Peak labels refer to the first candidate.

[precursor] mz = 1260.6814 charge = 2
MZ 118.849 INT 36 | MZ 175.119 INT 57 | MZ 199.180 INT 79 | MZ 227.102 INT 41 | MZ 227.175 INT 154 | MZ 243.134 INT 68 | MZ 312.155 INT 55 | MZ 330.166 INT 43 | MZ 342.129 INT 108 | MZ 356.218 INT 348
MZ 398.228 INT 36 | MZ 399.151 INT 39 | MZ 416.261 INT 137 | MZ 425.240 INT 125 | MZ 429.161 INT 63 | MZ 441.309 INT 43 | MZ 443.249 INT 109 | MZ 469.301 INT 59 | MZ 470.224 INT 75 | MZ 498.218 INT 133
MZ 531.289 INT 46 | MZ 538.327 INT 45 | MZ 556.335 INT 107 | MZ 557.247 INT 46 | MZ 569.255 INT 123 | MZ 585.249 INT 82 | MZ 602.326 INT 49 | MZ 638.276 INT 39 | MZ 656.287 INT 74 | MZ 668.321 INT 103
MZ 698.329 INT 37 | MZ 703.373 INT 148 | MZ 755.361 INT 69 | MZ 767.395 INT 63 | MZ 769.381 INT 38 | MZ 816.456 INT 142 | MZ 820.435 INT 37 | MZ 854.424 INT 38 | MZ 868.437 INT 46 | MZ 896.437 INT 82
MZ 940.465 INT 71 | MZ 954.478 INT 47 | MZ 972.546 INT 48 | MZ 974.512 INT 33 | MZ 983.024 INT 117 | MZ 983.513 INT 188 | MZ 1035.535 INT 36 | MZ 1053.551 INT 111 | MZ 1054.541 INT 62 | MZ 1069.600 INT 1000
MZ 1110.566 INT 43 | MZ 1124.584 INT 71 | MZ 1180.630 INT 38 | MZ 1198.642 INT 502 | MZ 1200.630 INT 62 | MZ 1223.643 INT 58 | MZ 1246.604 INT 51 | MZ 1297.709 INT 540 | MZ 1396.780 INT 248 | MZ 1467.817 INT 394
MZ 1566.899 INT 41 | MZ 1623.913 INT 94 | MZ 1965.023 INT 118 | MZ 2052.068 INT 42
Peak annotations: 175.12 -> y1 | 416.26 -> y3 | 531.29 -> y4 | 602.33 -> y5 | 703.37 -> y6 | 816.46 -> y7 | 972.55 -> y9 | 1069.60 -> y10 | 1198.64 -> y11 | 1297.71 -> y12 | 1396.78 -> y13 | 1467.82 -> y14 | 1623.91 -> y16 | 1965.02 -> y19 | 983.02 -> y19^2 | 2052.07 -> y20 | 227.18 -> b2 | 356.22 -> b3 | 469.30 -> b4 | 556.34 -> b5 | 954.48 -> b9 | 1053.55 -> b10 | 1124.58 -> b11 | 1223.64 -> b12 | 1180.63 -> y11-H2O | 974.51 -> y19-NH3^2 | 538.33 -> b5-H2O | 1035.54 -> b10-H2O | 199.18 -> a2 | 441.31 -> a4 | 227.10 -> int PE | 243.13 -> int LE | 312.16 -> int EIS-H2O | 330.17 -> int EIS | 342.13 -> int PED | 399.15 -> int PEDG | 425.24 -> int VVEP | 429.16 -> int SPED | 443.25 -> int LEIS | 498.22 -> int PEDGV | 569.26 -> int PEDGVA
Putative peptide: ILEISPEDGVAVVEPGVITADLQR
Reliability: firm, 99%
PTMs: none | Chemical formula: C111H186N28O38 | Calculated monoisotopic mass: 2519.3483 Da | Intensity explained: 80% | Species: Akkermansia muciniphila

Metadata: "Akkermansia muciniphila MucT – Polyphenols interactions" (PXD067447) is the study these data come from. The sample was prepared from Akkermansia muciniphila ATCC BAA-835. Experimental condition: strain: MucT (ATCC BAA-835); material: cells; medium: basal medium; treatment: vehicle control; time: 21 h. The protein sample was treated with trypsin for digestion. Mass spectrometer Orbitrap Exploris 480, fragmentation HCD.